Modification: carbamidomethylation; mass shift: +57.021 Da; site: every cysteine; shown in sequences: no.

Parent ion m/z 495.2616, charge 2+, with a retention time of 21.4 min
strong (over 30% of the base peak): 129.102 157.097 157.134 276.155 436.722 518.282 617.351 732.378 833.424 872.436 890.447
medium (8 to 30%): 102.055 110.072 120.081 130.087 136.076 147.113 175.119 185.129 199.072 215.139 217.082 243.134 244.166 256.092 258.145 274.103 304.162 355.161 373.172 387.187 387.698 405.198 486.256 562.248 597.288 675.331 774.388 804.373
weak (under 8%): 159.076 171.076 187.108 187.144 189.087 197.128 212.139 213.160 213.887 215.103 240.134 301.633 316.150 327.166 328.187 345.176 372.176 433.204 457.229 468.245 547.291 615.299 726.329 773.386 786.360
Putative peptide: VGTDVLEEK - confident, 99%
PTMs: none
Chemical formula: C42H72N10O17
Calculated mass: 988.5077 Da
Matched intensity: 69%
Cleavages seen: 8 of 8
Residues the ladder does not order: none
Peaks accounted for:
147.113: y1
276.155: y2
405.198: y3
518.282: y4
617.351: y5
732.378: y6
833.424: y7
890.447: y8
157.097: b2
258.145: b3
373.172: b4
130.087: y1-NH3
387.187: y3-H2O
872.436: y8-H2O
436.722: y8-H2O++
240.134: b3-H2O
355.161: b4-H2O
129.102: a2
345.176: a4
486.256: precursor-H2O++
159.076: internal GT
187.108: internal DV-CO
189.087: internal TD-CO
199.072: internal TD-H2O
213.160: internal VL
215.103: internal DV
215.139: internal LE-CO
217.082: internal TD
243.134: internal LE
256.092: internal GTD-H2O
274.103: internal GTD
316.150: internal TDV
328.187: internal DVL
372.176: internal LEE
457.229: internal DVLE
102.055: immonium E

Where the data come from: The sample derives from Xenopus laevis. The sample: material: calvaria bone (frontoparietal); time: stage NF60 (metamorphic tadpole). The proteins underwent trypsin digestion. Note that the data were acquired on Q Exactive HF-X with HCD fragmentation.